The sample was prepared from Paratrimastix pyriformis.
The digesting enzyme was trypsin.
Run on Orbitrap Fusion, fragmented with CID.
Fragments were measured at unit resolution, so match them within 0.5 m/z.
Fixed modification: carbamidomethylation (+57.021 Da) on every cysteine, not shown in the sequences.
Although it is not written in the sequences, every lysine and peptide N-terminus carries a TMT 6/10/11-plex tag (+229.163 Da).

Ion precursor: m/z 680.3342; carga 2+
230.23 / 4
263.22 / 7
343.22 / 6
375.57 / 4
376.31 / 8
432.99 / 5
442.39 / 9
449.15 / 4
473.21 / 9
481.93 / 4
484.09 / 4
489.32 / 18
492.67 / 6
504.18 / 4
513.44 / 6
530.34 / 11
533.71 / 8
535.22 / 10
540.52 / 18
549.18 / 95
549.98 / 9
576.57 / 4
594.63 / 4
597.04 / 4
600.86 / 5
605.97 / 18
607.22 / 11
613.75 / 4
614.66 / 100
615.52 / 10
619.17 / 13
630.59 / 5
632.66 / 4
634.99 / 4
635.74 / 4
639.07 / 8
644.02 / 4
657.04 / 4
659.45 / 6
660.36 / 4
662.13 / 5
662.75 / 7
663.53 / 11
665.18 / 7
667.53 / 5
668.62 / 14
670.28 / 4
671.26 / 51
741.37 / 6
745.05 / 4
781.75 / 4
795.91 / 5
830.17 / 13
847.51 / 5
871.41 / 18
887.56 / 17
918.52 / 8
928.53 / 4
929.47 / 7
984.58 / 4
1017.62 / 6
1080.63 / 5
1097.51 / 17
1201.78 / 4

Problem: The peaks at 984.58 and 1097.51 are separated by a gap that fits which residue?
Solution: Peak-to-peak difference 112.93; matches leucine or isoleucine (L/I), residue mass 113.08.

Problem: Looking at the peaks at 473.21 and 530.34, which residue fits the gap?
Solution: The interval measures 57.13 and matches glycine (G), residue mass 57.02.

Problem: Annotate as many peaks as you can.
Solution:
- y2, 263.22
- y3, 376.31
- y4, 473.21
- y5, 530.34
- y7, 741.37
- b2, 504.18
- b3, 619.17
- b5, 830.17
- b6, 887.56
- b7, 984.58
- b8, 1097.51
- b8-NH3, 1080.63
- p-H2O++, 671.26

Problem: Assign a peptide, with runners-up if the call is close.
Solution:
1) NCDPNGPLML: 99%

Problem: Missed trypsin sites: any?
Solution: It has none.

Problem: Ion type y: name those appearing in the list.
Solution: y2, y3, y4, y5 and y7.

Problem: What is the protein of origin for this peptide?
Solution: Elongation factor 2 (PAPYR_8680, A0ABQ8UCI6), residues 432 to 441; number of other genes with the same peptide: 1.